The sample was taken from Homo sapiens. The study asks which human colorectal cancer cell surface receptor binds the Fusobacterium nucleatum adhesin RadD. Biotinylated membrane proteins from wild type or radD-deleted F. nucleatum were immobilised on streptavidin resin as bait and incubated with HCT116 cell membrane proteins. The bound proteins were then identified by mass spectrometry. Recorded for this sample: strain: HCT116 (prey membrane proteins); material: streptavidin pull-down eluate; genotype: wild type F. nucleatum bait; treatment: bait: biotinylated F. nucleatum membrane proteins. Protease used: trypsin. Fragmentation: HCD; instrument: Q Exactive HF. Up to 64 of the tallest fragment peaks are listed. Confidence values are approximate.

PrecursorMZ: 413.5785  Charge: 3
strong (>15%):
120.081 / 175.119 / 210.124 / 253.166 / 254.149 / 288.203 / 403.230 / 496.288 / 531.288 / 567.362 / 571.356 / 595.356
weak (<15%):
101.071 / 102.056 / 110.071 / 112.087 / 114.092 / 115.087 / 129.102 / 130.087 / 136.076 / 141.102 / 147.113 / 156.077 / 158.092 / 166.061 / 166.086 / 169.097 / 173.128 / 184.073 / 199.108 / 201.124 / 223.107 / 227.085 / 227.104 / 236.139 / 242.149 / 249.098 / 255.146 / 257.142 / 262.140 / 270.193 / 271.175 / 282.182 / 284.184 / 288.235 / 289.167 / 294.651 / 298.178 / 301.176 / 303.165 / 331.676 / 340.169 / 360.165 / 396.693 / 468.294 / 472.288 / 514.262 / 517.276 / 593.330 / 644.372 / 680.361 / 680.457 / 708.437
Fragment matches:
y1 +R: 175.119
y2 +L: 288.203
y3 +D: 403.230
y4 +Q: 531.288
y5 +L: 644.372
b2 +LR: 270.193
b4 +PE: 496.288
b5 +V: 595.356
b5++: 298.178
b6 +L: 708.437
y1-NH3: 158.092
y2-NH3: 271.175
y4-NH3: 514.262
y4-H2O++: 257.142
b2-NH3: 253.166
a4: 468.294
a5: 567.362
internal PE-CO: 199.108
internal PE: 227.104
internal LQ: 242.149
imm(Q): 101.071
imm(E): 102.056
imm(R-NH3): 112.087
Putative IDs:
1) LRPEVLQDLR [99%]
Formula: C54H95N17O16
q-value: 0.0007
Protein: Hippocalcin-like protein 1 (HPCAL1, P37235)
Position in protein: 8-17
Organism: Homo sapiens
Neutral mass: 1237.714 Da